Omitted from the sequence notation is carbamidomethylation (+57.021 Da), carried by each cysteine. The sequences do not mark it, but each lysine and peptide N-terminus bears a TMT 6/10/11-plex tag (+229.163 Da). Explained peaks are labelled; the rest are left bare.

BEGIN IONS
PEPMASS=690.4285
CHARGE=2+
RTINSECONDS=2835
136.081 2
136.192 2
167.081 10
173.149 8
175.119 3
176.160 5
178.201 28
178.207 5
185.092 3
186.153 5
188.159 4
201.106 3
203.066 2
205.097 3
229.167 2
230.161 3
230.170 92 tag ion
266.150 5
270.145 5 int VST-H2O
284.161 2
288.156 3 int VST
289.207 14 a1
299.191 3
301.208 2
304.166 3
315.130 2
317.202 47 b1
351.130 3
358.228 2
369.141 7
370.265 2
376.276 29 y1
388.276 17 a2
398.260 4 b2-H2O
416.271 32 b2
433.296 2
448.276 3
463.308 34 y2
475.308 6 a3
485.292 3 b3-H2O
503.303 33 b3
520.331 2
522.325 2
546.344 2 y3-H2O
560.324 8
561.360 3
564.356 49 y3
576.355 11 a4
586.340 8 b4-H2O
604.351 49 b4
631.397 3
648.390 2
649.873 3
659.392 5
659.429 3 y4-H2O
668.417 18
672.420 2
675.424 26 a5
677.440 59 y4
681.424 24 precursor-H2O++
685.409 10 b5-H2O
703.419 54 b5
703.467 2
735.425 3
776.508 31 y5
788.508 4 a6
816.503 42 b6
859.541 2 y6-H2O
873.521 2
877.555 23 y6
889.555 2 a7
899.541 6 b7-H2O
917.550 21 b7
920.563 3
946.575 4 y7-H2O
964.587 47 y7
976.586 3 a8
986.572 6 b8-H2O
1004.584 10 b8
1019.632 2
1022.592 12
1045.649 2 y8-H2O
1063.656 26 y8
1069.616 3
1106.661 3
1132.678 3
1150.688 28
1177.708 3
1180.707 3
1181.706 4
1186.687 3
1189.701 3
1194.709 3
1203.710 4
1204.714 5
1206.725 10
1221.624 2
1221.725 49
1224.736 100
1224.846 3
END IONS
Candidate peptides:
  SVSTVLTSK [99%]
Modified residues: only the fixed ones
Intensity explained: 66%
Backbone bonds with an ion: 8 of 8
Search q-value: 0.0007
Residues the ladder does not order: none

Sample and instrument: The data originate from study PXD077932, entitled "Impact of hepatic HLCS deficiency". The sample material stems from Mus musculus. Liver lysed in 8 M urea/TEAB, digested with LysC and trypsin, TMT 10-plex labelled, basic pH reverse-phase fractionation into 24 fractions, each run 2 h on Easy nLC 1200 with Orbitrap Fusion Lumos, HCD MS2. Experimental condition: run type: fraction series; material: liver; genotype: Hlcs floxed; time: 24 h fasted; tmt mix: eGFP-injected control and iCre-injected Hlcs liver knockout; fraction: 9. The proteins underwent trypsin digestion. Fragmentation: HCD; instrument: Orbitrap Fusion Lumos.